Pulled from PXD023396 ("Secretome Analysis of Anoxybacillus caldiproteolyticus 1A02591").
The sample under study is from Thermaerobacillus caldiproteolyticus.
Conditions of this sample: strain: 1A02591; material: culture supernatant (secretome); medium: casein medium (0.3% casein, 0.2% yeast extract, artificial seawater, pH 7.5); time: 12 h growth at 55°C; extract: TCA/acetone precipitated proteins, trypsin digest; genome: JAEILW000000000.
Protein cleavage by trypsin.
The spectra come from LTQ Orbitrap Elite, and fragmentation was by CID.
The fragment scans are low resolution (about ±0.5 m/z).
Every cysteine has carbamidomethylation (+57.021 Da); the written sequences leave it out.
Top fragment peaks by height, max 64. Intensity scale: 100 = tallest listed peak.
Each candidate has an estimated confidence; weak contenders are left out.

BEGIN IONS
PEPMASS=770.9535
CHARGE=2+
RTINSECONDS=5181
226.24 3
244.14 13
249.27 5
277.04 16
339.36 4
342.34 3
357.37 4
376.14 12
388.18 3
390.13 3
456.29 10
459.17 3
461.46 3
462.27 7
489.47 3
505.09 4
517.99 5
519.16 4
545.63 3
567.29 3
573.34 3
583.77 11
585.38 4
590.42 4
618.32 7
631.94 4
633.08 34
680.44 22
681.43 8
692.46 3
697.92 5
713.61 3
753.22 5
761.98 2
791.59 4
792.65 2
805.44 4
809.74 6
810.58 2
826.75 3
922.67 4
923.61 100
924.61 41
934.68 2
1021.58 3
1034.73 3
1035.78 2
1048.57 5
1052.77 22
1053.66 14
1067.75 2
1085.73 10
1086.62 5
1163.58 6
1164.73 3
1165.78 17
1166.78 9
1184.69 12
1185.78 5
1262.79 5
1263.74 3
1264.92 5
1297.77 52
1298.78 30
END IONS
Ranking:
- FEVLEPLKEVLPK [firm, 99%]
Modifications: none
Monoisotopic mass: 1539.8912 Da
Mass error: +0.8 ppm
Protein: Agmatinase (HNR31_001204, A0A7W0BZS8)
Protein's organism: Thermaerobacillus caldiproteolyticus
Neutral mass: 1539.892 Da
Order taken from the database: F1-E2, P6-L7, P12-K13
Ions assigned: 226.24 [y2-H2O+]; 244.14 [y2+]; 249.27 [a2+]; 277.04 [b2+]; 376.14 [b3+]; 456.29 [y4+]; 462.27 [y8++]; 567.29 [y5-H2O+]; 583.77 [y10++ or b10-H2O++]; 585.38 [y5+]; 590.42 [a5+]; 618.32 [b5+]; 633.08 [y11++]; 713.61 [y6+]; 761.98 [prec-H2O++]; 923.61 [y8+]; 924.61 [y8+ M+1]; 1034.73 [y9-H2O+]; 1052.77 [y9+]; 1053.66 [y9+ M+1]; 1085.73 [b9+]; 1086.62 [b9+ M+1]; 1165.78 [y10+]; 1166.78 [y10+ M+1]; 1184.69 [b10+]; 1185.78 [b10+ M+1]; 1264.92 [y11+]; 1297.77 [b11+]; 1298.78 [b11+ M+1]